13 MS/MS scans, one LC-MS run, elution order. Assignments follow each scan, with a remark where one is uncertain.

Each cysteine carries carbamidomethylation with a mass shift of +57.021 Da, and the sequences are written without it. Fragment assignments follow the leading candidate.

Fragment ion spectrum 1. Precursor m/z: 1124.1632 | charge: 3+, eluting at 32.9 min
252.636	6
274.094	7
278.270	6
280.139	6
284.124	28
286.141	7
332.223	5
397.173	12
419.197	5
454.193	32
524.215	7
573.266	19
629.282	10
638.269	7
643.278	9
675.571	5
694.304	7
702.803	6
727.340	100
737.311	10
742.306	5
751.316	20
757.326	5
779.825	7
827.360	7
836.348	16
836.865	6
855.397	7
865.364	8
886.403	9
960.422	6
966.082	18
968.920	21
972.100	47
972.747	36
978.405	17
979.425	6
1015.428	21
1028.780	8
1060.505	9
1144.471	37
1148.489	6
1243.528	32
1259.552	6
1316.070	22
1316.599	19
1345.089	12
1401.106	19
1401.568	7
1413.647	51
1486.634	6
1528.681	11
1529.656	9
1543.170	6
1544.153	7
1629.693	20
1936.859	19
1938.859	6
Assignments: no assignments
Proposed peptide: unassigned

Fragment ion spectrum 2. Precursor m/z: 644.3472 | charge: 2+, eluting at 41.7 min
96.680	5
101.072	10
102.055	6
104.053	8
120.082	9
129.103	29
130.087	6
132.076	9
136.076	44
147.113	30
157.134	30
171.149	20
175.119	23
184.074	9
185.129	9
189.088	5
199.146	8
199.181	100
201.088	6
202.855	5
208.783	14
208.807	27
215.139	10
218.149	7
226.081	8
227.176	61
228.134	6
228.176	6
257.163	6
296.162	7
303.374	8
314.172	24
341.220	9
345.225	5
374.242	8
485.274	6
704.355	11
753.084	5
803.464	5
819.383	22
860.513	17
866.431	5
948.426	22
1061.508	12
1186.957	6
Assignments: 147.113 y1 +K, 374.242 y3 +NL, 704.355 y6 +SDQ, 819.383 y7 +D, 948.426 y8 +E, 1061.508 y9 +I, 227.176 b2 +IL, 129.103 y1-H2O, 130.087 y1-NH3, 485.274 y4-NH3, 199.181 a2, 228.134 NL internal, 101.072 imm Q, 102.055 imm E
Proposed peptide: ILIEDSDQNLK [95%]
Calculated monoisotopic mass: 1286.6718 Da
Explained intensity: 48%
Protein's organism: Felis catus
Stretches of unproven order: S6-Q8, N9-L10

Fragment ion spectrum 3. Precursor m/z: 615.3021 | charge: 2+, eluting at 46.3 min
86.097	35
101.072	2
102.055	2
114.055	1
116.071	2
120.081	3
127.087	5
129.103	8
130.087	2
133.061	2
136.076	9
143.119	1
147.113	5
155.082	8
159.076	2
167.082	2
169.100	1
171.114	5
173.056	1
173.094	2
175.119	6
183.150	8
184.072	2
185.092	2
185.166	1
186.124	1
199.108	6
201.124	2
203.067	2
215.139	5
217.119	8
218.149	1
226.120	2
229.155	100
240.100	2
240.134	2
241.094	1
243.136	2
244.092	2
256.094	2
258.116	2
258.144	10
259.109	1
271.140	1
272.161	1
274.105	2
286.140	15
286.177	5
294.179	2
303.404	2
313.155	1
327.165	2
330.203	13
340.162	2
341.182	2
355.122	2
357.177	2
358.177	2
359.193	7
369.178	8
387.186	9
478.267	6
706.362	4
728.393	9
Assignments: no assignments
Proposed peptide: unidentified

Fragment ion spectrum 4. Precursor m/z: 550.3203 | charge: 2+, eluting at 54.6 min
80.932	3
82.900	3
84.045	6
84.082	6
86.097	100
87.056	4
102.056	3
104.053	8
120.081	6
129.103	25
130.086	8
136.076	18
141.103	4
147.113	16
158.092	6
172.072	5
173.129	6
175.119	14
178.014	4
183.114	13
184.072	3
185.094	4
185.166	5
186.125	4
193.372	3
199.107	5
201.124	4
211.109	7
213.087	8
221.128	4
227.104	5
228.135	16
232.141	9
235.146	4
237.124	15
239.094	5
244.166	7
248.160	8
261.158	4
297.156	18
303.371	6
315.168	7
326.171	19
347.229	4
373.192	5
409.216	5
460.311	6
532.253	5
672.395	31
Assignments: 147.113 y1 +K, 248.160 y2 +T, 347.229 y3 +V, 460.311 y4 +I, 672.395 y6 +PD, 228.135 b2 +IN, 315.168 b3 +S, 129.103 y1-H2O, 130.086 y1-NH3, 211.109 b2-NH3, 297.156 b3-H2O, 173.129 SI-CO internal, 183.114 SI-H2O internal, 185.094 PD-CO internal, 201.124 SI internal, 213.087 PD internal, 326.171 IPD internal, 84.082 imm K-NH3, 86.097 imm L/I, 87.056 imm N
Proposed peptide: INSIPDIVTK [95%]
Calculated monoisotopic mass: 1098.6285 Da
Explained intensity: 64%
Protein's organism: Felis catus
Stretches of unproven order: I1-N2, P5-D6

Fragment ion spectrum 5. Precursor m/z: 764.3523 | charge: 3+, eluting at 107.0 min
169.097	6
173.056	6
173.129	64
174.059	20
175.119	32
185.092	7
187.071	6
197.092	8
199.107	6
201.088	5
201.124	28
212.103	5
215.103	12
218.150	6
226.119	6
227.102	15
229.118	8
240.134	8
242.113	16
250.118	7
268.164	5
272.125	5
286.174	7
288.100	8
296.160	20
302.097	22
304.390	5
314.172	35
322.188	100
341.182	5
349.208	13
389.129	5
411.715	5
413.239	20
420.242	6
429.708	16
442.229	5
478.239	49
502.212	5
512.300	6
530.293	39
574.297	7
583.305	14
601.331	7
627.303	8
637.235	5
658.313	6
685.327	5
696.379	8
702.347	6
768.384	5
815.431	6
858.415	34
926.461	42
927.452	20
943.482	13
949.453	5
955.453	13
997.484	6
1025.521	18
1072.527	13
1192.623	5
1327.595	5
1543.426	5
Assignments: no assignments
Proposed peptide: unassigned

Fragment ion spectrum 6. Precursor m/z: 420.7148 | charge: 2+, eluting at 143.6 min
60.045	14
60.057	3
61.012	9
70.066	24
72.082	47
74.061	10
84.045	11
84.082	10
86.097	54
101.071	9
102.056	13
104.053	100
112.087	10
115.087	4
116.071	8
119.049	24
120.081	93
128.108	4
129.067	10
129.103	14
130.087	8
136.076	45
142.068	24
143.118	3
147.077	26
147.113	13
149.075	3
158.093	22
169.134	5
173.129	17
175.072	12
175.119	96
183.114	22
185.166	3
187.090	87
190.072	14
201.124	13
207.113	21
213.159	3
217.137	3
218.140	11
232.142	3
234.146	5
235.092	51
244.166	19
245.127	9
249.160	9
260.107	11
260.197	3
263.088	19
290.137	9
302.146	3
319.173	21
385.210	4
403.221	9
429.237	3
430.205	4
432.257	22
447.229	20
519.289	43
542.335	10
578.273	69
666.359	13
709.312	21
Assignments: 175.119 y1 +R, 432.257 y4 +GIS, 519.289 y5 +S, 666.359 y6 +F, 175.072 b2 +SS, 158.093 y1-NH3, 245.127 y2-NH3, 60.045 a1, 147.077 a2, 86.097 imm L/I, 112.087 imm R-NH3, 120.081 imm F
Proposed peptide: SSFSGISR [65%]

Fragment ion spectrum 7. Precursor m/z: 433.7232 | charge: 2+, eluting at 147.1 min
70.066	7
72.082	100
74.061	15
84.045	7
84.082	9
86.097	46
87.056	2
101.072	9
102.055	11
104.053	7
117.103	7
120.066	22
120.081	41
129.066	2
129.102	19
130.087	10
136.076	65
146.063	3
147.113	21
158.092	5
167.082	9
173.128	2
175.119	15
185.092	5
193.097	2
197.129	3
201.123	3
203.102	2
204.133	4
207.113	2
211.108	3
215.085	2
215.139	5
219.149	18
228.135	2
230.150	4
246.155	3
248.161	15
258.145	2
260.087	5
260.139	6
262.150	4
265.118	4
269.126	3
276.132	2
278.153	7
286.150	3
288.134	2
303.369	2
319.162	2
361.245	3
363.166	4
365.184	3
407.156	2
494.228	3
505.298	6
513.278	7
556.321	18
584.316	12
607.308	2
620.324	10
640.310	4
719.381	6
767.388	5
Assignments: no assignments
Proposed peptide: not identified

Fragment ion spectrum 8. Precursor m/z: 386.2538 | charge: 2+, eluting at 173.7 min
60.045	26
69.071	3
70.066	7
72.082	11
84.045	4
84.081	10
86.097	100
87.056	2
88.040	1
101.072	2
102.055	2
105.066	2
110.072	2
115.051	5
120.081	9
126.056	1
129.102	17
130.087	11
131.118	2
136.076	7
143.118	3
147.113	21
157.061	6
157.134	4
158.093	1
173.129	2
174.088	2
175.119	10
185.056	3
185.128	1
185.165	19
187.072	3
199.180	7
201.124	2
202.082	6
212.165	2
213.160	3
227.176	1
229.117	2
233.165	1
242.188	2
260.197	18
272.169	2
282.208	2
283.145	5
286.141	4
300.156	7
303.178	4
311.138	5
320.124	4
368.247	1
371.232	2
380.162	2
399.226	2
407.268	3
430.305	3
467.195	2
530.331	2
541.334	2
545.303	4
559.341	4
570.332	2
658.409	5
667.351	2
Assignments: 147.113 y1 +K, 260.197 y2 +L, 430.305 y4 +GI, 559.341 y5 +E, 658.409 y6 +V, 213.160 b2 +IV, 399.226 b4 +EG, 129.102 y1-H2O, 130.087 y1-NH3, 242.188 y2-H2O, 541.334 y5-H2O, 185.165 a2, 371.232 a4, 187.072 EG internal, 199.180 IL-CO internal, 201.124 VE-CO internal, 227.176 IL internal, 229.117 VE internal, 286.141 VEG internal, 300.156 EGI internal, 72.082 imm V, 84.045 imm E-H2O, 84.081 imm K-NH3, 86.097 imm L/I, 102.055 imm E
Proposed peptide: IVEGILK [90%]
Calculated monoisotopic mass: 770.4902 Da
Explained intensity: 63%
Protein's organism: Felis catus
Stretches of unproven order: none

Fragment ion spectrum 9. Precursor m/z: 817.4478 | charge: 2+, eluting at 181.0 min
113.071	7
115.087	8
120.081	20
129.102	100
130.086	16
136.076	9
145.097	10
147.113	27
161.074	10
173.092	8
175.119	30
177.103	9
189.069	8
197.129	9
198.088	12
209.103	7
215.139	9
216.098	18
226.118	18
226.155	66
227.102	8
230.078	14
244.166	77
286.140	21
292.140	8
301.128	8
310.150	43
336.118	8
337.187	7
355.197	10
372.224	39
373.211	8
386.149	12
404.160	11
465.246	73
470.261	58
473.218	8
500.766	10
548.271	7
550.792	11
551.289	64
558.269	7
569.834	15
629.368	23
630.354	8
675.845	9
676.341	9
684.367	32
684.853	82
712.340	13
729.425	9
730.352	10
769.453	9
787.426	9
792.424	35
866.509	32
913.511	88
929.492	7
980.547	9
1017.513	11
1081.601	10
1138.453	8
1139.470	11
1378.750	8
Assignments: no assignments
Proposed peptide: unidentified

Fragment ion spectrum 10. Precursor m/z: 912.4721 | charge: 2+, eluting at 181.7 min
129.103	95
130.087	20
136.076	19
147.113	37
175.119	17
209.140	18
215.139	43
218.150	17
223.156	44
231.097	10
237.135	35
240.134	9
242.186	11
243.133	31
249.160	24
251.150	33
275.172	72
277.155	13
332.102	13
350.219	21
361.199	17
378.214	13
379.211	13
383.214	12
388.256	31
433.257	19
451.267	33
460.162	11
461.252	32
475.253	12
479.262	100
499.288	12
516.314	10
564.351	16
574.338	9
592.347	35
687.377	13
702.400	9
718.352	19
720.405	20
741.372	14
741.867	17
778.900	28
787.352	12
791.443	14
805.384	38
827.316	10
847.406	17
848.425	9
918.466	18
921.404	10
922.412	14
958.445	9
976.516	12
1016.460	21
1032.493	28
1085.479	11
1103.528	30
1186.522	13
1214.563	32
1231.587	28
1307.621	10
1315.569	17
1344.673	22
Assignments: no assignments
Proposed peptide: none found

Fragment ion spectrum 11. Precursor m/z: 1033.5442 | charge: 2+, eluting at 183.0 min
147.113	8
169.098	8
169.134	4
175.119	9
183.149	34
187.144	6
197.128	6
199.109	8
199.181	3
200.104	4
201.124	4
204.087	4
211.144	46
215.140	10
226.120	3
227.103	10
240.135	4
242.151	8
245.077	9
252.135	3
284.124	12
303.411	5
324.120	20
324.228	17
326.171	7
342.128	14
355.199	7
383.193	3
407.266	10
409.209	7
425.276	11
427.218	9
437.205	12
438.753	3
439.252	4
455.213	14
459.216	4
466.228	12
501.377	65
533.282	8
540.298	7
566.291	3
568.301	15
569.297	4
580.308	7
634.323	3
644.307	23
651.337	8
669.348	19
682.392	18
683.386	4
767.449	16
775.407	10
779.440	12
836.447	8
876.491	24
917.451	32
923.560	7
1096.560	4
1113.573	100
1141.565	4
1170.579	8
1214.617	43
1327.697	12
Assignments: no assignments
Proposed peptide: no reliable match

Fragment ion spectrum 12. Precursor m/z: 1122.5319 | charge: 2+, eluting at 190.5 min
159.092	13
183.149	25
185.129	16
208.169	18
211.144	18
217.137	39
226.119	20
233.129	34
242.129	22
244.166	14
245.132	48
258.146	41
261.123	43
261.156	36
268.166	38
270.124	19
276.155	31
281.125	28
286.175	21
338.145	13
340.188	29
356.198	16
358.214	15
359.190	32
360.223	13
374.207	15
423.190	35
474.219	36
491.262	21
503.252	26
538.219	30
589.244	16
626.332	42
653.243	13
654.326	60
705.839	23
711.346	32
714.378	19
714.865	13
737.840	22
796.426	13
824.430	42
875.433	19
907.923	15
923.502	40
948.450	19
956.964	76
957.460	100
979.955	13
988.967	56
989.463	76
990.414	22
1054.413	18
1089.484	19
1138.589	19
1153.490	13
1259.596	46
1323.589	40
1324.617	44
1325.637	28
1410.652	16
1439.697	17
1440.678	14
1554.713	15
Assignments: no assignments
Proposed peptide: unknown

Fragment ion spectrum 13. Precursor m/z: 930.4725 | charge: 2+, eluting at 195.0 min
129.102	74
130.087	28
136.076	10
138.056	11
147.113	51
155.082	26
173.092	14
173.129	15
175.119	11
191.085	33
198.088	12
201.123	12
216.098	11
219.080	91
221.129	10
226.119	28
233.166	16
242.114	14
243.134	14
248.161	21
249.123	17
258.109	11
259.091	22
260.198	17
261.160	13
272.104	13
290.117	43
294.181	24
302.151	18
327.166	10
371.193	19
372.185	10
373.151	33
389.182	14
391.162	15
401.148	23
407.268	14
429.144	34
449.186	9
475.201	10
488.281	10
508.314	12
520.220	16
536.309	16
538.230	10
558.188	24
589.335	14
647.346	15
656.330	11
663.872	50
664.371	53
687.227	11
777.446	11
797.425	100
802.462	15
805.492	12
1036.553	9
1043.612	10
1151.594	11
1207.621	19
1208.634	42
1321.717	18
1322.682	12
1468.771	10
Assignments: no assignments
Proposed peptide: no reliable match

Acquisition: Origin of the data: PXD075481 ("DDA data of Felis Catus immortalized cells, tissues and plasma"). The sample was prepared from Felis catus. Sample details: material: brain tissue; health: healthy. Peptides were generated by digestion with trypsin. Fragmentation by HCD; spectra measured on Q Exactive HF.